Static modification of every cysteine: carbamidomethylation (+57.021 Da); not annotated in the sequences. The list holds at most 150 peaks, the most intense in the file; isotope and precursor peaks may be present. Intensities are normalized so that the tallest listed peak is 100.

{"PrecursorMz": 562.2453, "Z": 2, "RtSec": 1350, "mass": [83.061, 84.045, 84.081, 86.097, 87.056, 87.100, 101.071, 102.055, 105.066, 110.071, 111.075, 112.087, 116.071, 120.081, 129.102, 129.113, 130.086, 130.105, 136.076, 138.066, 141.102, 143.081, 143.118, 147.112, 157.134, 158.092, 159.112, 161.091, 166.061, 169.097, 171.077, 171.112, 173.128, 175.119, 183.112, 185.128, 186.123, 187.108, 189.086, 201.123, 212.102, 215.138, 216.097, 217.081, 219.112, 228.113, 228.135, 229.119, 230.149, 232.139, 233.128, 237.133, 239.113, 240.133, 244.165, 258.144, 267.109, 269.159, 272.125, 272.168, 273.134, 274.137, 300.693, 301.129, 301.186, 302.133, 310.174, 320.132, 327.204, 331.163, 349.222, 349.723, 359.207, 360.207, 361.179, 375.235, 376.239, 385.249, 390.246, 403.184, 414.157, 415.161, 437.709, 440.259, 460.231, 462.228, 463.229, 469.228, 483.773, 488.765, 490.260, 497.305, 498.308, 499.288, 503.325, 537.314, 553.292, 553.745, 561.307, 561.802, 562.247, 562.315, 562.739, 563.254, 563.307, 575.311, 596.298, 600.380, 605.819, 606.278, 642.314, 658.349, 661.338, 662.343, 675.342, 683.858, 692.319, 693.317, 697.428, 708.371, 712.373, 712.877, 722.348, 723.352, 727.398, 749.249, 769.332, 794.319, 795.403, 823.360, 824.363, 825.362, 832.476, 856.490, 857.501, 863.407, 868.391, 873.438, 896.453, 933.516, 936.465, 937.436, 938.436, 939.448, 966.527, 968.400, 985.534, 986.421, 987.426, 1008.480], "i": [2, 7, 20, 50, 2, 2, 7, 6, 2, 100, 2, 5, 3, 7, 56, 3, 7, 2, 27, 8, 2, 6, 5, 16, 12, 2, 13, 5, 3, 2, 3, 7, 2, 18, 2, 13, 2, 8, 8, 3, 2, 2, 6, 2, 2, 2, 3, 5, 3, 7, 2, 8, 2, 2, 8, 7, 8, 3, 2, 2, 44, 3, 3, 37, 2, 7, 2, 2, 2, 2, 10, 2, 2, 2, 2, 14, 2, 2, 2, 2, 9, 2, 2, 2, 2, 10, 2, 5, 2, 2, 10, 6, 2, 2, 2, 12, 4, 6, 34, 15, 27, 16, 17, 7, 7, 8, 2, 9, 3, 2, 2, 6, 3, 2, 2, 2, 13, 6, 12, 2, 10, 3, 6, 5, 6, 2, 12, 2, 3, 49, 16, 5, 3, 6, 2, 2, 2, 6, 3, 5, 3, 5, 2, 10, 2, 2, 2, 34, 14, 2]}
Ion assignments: 175.12 [y1], 375.24 [y3], 490.26 [y4], 692.32 [y6], 823.36 [y7], 986.42 [y8], 301.13 [b2], 749.25 [b6], 158.09 [y1-NH3], 403.18 [y7-H2O 2+], 968.40 [y8-H2O], 414.16 [b3-H2O], 273.13 [a2], 562.25 [precursor 2+], 173.13 [int. LS-CO], 183.11 [int. LS-H2O], 201.12 [int. LS], 229.12 [int. DL], 86.10 [imm. L/I], 110.07 [imm. H], 112.09 [imm. R-NH3], 129.11 [imm. R], 136.08 [imm. Y], 87.10 [imm. L/I isotope], 111.08 [imm. H isotope], 274.14 [a2 isotope], 302.13 [b2 isotope], 376.24 [y3 isotope], 415.16 [b3-H2O isotope], 693.32 [y6 isotope], 824.36 [y7 isotope], 825.36 [y7 2nd isotope], 987.43 [y8 isotope]
Peptide call: HYMSDDLSR
Estimated confidence: high
Not ruled out: none found
Modifications: none | Precursor mass error: -0.3 ppm | Order taken from the database: S4-D5, L7-S8

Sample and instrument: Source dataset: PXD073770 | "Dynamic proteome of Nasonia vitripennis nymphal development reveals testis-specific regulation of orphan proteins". Sampled organism(s): Nasonia vitripennis. The peptides come from proteins digested with trypsin. The instrument used was Q Exactive HF.